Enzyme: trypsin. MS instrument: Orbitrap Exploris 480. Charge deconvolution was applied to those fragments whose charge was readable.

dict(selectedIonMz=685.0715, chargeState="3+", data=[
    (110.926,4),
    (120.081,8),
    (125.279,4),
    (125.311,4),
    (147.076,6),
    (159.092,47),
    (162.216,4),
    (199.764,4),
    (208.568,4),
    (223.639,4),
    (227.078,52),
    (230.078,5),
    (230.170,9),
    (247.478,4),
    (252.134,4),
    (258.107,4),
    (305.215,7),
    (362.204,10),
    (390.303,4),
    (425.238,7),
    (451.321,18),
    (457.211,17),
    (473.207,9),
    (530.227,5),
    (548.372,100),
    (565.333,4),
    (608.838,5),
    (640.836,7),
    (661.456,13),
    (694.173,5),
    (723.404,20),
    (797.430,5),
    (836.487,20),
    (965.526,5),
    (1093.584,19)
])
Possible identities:
#1 (+304.21)-IM(+15.99)TGIEQWLLPK(+304.21) (0.99)
Formula: C83[13C]14H159N17[15N]4O24S | Intensity explained: 58% | Bonds covered: 8 of 11 | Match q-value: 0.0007
Interpreted peaks: 159.092 is imm W, 258.107 is EQ internal, 305.215 is whole tag, 390.303 is a1, 451.321 is y1, 548.372 is y2, 565.333 is b2, 661.456 is y3, 723.404 is b4, 836.487 is b5, 965.526 is b6, 1093.584 is b7